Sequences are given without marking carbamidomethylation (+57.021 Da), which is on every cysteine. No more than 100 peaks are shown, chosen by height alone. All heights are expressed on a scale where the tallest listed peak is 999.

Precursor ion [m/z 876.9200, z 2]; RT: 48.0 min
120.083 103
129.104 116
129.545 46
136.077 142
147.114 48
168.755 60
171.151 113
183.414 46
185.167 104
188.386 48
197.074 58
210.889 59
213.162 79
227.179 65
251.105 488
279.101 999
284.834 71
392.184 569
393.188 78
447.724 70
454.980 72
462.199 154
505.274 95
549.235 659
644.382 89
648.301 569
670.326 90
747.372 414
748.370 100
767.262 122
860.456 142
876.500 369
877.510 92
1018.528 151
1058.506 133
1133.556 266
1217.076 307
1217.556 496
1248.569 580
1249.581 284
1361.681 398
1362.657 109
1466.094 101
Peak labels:
- 462.199: y4
- 549.235: y5
- 648.301: y6
- 747.372: y7
- 860.456: y8
- 1018.528: y10
- 1133.556: y11
- 1361.681: y13
- 279.101: b2
- 392.184: b3
- 505.274: b4
- 251.105: a2
- 185.167: int LV-CO
- 213.162: int LV
- 227.179: int LL
- 136.077: imm(Y)
- 393.188: b3 isotope
- 748.370: y7 isotope
Proposed peptide: DYLLDDGTLVVSGRDD
ID confidence: 99%
Backbone bonds with an ion: 10 of 15 | Species: Homo sapiens | Observed mass: 1751.825 Da

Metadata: The sample was obtained from Homo sapiens. Fragmentation method: HCD.